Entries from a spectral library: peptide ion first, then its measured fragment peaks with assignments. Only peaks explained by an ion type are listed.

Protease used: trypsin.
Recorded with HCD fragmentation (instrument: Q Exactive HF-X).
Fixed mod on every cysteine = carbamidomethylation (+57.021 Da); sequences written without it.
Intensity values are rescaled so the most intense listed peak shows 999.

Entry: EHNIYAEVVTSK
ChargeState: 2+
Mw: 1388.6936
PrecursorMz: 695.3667
110.073 / 166 [immonium H]
129.104 / 272 [y1-H2O]
130.088 / 79 [y1-NH3]
147.115 / 202 [y1]
216.138 / 54 [y2-H2O]
234.148 / 261 [y2]
239.117 / 80 [a2]
249.102 / 605 [b2-H2O]
249.161 / 70 [internal-IY-CO]
267.112 / 999 [b2]
277.159 / 64 [internal-IY]
335.196 / 399 [y3]
353.161 / 48 [a3]
363.146 / 423 [b3-H2O]
381.157 / 482 [b3]
434.267 / 182 [y4]
463.223 / 96 [internal-YAEV]
466.247 / 68 [a4]
476.231 / 282 [b4-H2O]
494.242 / 195 [b4]
533.337 / 131 [y5]
630.840 / 206 [y11^2+]
639.295 / 65 [b5-H2O]
657.307 / 63 [b5]
662.383 / 118 [y6]
686.358 / 354 [p-H2O^2+]
733.418 / 282 [y7]
839.381 / 64 [b7-H2O]
857.391 / 86 [b7]
896.484 / 664 [y8]
938.451 / 53 [b8-H2O]
956.464 / 86 [b8]
1009.571 / 227 [y9]
1055.524 / 47 [b9]
1123.613 / 480 [y10]
Match confidence: firm

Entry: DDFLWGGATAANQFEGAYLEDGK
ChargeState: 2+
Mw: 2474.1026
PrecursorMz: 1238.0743
120.083 / 488 [immonium F]
129.104 / 78 [y1-H2O]
147.115 / 74 [y1]
159.094 / 146 [immonium W]
204.137 / 193 [y2]
231.065 / 88 [b2]
319.165 / 291 [y3]
350.139 / 86 [a3]
378.134 / 999 [b3]
430.199 / 95 [y4-H2O]
448.209 / 283 [y4]
491.220 / 426 [b4]
561.295 / 344 [y5]
677.301 / 238 [b5]
724.359 / 373 [y6]
734.325 / 130 [b6]
795.398 / 80 [y7]
852.420 / 381 [y8]
862.381 / 105 [b8]
945.427 / 70 [b9-H2O]
963.440 / 95 [b9]
981.464 / 223 [y9]
992.968 / 99 [y19^2+]
1016.461 / 78 [b10-H2O]
1128.537 / 245 [y10]
1256.592 / 81 [y11]
1370.638 / 231 [y12]
1441.676 / 275 [y13]
1512.716 / 192 [y14]
1613.767 / 190 [y15]
1798.853 / 217 [y18]
Match confidence: firm

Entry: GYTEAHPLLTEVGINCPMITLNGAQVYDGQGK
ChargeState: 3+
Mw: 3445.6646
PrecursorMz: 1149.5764
143.120 / 108 [internal-GI-CO]
171.115 / 86 [internal-GI]
201.108 / 155 [internal-PM-CO]
204.137 / 337 [y2]
215.142 / 103 [internal-LT]
229.103 / 383 [internal-PM]
275.084 / 282 [internal-NC]
285.160 / 133 [internal-GIN]
342.189 / 222 [internal-PMI]
389.136 / 245 [internal-CPM]
389.220 / 493 [y4]
443.238 / 114 [internal-PMIT]
445.190 / 113 [internal-GINC]
502.219 / 89 [internal-CPMI]
504.248 / 495 [y5]
631.290 / 134 [a6]
659.284 / 303 [b6]
667.313 / 900 [y6]
675.849 / 84 [y13^2+]
684.853 / 196 [b13^2+]
741.392 / 101 [b14^2+]
766.382 / 447 [y7]
798.418 / 117 [b15^2+]
837.924 / 93 [y16-NH3^2+]
846.437 / 287 [y16^2+]
869.428 / 181 [b8]
869.918 / 88 [b16-NH3^2+]
877.419 / 167 [y8-NH3]
878.433 / 705 [b16^2+]
894.445 / 304 [y8]
926.460 / 167 [y17^2+]
965.479 / 192 [y9]
982.511 / 222 [b9]
983.975 / 101 [b18-NH3^2+]
992.488 / 133 [b18^2+]
1022.503 / 702 [y10]
1083.566 / 105 [b10]
1119.525 / 133 [y11-NH3]
1136.549 / 999 [y11]
1212.604 / 271 [b11]
1249.630 / 439 [y12]
1311.676 / 416 [b12]
1333.660 / 172 [y13-NH3]
1350.680 / 990 [y13]
1368.696 / 321 [b13]
1463.762 / 241 [y14]
1481.785 / 347 [b14]
1595.825 / 272 [b15]
1691.861 / 331 [y16]
1755.871 / 185 [b16]
Match confidence: firm